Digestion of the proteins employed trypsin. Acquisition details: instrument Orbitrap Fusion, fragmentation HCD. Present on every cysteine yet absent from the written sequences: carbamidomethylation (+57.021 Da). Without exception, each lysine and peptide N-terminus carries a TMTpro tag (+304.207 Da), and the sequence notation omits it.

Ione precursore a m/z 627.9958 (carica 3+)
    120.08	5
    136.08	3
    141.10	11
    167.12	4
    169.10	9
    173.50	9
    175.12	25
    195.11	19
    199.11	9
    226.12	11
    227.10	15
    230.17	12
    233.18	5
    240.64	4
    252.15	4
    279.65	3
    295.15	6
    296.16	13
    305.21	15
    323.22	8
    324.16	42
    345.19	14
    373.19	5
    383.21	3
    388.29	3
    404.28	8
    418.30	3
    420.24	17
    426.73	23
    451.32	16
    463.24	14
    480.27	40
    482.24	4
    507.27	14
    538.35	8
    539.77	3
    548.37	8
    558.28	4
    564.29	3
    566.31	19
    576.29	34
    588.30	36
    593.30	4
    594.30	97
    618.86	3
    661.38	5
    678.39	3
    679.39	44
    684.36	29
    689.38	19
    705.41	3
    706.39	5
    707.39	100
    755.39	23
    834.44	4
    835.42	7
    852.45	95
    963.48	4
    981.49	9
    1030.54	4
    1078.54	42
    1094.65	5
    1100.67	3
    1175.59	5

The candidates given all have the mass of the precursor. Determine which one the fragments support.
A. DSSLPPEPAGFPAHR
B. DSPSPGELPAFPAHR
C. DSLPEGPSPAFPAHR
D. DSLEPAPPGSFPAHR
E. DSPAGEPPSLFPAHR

Option A: DSSLPPEPAGFPAHR. b and y ions matched to peaks: 18 for A, 6 for B, 6 for C, 6 for D and 6 for E.

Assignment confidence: 99%
Explained peaks: {"b4": 707.39, "b3": 594.30, "y8": 852.45, "a4": 679.39, "y10": 1078.54, "PPE internal": 324.16, "y4": 480.27, "y11^2": 588.30, "b3-H2O": 576.29, "y6": 684.36, "y1": 175.12, "y8^2": 426.73, "y7": 755.39, "b4-H2O": 689.38, "PP internal": 195.11, "a3": 566.31, "b1": 420.24, "PE internal": 227.10, "intact tag": 305.21, "b2": 507.27, "y4-NH3": 463.24, "PAG internal": 226.12, "PA-CO internal": 141.10, "y9": 981.49, "PA internal": 169.10, "PE-CO internal": 199.11, "y8-NH3": 835.42, "y2-NH3": 295.15, "PAGF internal": 373.19, "immonium F": 120.08, "y11": 1175.59, "y9-H2O^2": 482.24, "y4^2": 240.64, "y9-H2O": 963.48, "b7": 1030.54, "PP-CO internal": 167.12, "y3": 383.21, "y10^2": 539.77}